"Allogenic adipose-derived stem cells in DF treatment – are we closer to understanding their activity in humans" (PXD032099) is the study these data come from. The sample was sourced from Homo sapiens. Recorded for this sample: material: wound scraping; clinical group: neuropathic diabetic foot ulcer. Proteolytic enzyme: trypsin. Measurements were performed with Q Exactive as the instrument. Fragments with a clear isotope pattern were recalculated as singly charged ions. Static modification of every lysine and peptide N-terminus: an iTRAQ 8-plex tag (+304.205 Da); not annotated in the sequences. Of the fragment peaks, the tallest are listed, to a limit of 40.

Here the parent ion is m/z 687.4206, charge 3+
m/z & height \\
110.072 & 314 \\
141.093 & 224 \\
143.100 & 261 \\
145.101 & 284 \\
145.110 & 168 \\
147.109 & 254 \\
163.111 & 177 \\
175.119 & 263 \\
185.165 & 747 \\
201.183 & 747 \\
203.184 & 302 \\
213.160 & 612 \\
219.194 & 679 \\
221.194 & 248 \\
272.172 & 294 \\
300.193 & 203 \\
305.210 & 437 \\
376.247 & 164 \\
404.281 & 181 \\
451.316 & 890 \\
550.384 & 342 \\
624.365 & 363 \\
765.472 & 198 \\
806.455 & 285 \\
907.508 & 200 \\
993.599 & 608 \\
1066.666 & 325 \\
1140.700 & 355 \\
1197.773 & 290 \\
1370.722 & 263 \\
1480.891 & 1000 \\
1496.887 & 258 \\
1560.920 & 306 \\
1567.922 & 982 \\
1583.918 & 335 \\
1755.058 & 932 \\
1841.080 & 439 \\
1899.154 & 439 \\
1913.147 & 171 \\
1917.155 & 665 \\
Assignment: KTLDSVAKER isolated at M+1, 45%
Ions assigned:
  993.60 y6+
  305.21 intact tag
  1066.67 b4+
  175.12 y1+